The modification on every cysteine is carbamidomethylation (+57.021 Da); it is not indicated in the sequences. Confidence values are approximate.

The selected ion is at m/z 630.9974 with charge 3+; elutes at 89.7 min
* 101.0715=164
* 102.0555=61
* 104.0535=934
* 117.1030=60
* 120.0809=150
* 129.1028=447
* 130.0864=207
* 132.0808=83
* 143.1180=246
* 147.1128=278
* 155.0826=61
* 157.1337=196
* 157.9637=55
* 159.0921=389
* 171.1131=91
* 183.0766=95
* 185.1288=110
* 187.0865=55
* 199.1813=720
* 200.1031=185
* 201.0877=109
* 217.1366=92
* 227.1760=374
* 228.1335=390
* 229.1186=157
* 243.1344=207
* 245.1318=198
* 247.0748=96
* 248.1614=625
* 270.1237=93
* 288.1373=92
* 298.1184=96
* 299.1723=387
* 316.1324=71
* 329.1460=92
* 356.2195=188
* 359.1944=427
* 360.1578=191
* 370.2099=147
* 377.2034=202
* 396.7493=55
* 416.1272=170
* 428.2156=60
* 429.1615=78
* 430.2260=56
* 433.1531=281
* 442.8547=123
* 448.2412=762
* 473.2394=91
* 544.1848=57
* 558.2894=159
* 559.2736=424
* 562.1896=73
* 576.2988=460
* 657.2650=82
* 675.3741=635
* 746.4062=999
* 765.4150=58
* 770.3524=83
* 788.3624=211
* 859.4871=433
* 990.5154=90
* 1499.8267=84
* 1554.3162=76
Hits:
1) ILEWMDLMLAVQAETK: confident, 99%
Error: +3.8 ppm | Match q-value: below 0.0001 | Protein: Uncharacterized protein (FUT82_14265, A0A0B7GWS4) | Position in protein: 266-281
Marked peaks: 101.0715 Q immonium; 102.0555 E immonium; 104.0535 M immonium; 129.1028 y1-H2O; 130.0864 y1-NH3; 143.1180 internal AV-CO; 147.1128 y1; 157.1337 internal LA-CO; 159.0921 W immonium; 171.1131 internal AV; 183.0766 internal AE-H2O; 185.1288 internal LA; 199.1813 a2; 200.1031 internal QA; 201.0877 internal AE; 217.1366 internal LM-CO; 227.1760 b2; 228.1335 internal VQ; 229.1186 internal DL; 243.1344 internal LE; 245.1318 internal LM; 247.0748 internal MD; 248.1614 y2; 288.1373 internal EW-CO; 298.1184 internal EW-H2O; 299.1723 internal AVQ; 316.1324 internal EW; 329.1460 internal QAE; 356.2195 b3; 359.1944 y3-H2O; 360.1578 internal MDL; 370.2099 internal AVQA; 377.2034 y3; 428.2156 internal VQAE; 430.2260 y4-H2O; 433.1531 internal WMD; 448.2412 y4; 558.2894 y5-H2O; 559.2736 y5-NH3; 576.2988 y5; 675.3741 y6; 746.4062 y7; 770.3524 b6-H2O; 788.3624 b6; 859.4871 y8

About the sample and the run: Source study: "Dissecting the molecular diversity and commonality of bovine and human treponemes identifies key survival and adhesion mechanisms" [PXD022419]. Sample details: material: cell pellet. Enzymatic digestion was performed using trypsin. Run on Q Exactive.